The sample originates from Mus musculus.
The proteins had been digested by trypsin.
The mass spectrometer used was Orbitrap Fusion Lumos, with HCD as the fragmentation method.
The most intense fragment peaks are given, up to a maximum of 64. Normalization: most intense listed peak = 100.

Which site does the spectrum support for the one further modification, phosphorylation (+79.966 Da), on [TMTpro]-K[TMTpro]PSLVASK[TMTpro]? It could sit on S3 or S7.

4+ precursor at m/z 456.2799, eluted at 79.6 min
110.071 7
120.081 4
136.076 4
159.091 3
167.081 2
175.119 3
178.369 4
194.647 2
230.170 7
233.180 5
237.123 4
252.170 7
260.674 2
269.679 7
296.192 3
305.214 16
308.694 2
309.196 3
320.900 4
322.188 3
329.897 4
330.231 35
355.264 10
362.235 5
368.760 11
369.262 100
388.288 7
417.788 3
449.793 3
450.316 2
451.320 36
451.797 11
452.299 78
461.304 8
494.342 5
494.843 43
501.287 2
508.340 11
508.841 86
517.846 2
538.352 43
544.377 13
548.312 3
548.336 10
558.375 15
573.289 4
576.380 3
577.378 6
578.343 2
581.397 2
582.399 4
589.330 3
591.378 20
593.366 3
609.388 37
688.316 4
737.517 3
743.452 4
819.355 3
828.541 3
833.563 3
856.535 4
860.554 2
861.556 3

Evidence: y2^2 at 269.679, y2 at 538.352 and y3 at 609.388. Fits S3. Does not fit S7. Localized to S3: [TMTpro]-K[TMTpro]PS[Phospho]LVASK[TMTpro].

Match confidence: 99%
Ion assignments:
260.674  y2-H2O^2
269.679  y2^2
296.192  y3-H2O^2
305.214  whole tag
369.262  b1^2
417.788  b2^2
451.320  y1
452.299  b3-H3PO4^2
501.287  b3^2
508.841  b4-H3PO4^2
538.352  y2
558.375  b5-H3PO4^2
591.378  y3-H2O
609.388  y3
737.517  b1